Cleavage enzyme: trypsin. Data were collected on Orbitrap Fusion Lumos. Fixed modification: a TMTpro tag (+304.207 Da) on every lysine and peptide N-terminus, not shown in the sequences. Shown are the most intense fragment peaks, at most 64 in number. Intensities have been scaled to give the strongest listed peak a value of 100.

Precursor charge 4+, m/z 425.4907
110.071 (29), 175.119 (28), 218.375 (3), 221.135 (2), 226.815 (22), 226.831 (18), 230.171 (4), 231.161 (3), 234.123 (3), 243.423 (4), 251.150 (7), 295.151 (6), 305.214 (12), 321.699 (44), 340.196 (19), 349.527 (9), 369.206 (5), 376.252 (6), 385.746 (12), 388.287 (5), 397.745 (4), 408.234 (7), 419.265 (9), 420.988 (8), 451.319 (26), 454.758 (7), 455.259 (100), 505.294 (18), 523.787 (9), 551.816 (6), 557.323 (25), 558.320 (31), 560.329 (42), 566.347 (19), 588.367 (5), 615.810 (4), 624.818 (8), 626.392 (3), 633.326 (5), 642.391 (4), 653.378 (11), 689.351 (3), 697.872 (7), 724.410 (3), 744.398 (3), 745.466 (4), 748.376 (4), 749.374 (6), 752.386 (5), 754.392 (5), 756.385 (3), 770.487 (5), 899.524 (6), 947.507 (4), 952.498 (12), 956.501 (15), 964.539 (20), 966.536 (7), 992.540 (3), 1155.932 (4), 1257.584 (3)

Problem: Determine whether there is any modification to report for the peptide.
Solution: Nope.

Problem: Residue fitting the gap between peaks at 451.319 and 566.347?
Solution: It works out to 115.028, which fits aspartate (D) (residue mass 115.027).

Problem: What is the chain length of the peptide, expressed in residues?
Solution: Number of residues: 9.

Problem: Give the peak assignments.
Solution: y1 +K (451.32) | y2 +D (566.35) | y3 +S (653.38) | b1(2+) +R (231.16) | b4(2+) +IGY (397.75) | b5(2+) +D (455.26) | b6(2+) +H (523.79) | b6(3+) (349.53) | b8(2+) +SD (624.82) | b8-18(2+) (615.81) | prec-18(4+) (420.99) | immonium H (110.07) | cleaved tag (305.21)

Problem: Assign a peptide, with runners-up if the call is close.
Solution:
* RIGYDHSDK	secure

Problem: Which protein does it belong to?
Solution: S-adenosylmethionine synthase (metK, Q6MPK2), residues 75 to 83.